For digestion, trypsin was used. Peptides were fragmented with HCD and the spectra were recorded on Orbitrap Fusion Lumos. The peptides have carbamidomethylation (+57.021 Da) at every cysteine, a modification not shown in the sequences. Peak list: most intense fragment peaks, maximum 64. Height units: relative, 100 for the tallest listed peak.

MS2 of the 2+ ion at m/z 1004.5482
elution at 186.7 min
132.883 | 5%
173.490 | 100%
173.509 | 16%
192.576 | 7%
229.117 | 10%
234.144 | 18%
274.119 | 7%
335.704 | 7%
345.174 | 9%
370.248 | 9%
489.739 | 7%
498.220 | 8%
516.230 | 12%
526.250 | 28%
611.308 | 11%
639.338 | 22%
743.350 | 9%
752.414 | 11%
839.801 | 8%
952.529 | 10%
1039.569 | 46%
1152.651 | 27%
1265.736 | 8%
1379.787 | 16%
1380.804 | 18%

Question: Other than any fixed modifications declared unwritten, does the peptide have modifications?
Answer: No, there is none to report.

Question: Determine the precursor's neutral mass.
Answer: Result 2007.082 Da; calc: (m/z − 1.00728) × 2.

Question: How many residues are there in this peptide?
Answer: The peptide is 18 residues long.

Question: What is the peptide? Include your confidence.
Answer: LDTEGINLLSSLLLYESK - 99%

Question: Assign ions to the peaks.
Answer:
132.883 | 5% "unassigned"
173.490 | 100% "unassigned"
173.509 | 16% "unassigned"
192.576 | 7% "unassigned"
229.117 | 10% "b2"
234.144 | 18% "y2"
274.119 | 7% "unassigned"
335.704 | 7% "unassigned"
345.174 | 9% "y3-H2O"
370.248 | 9% "unassigned"
489.739 | 7% "unassigned"
498.220 | 8% "b5-H2O"
516.230 | 12% "b5"
526.250 | 28% "y4"
611.308 | 11% "b6-H2O"
639.338 | 22% "y5"
743.350 | 9% "b7"
752.414 | 11% "y6"
839.801 | 8% "unassigned"
952.529 | 10% "y8"
1039.569 | 46% "y9"
1152.651 | 27% "y10"
1265.736 | 8% "y11"
1379.787 | 16% "y12"
1380.804 | 18% "unassigned"

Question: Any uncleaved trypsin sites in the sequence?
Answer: It has none.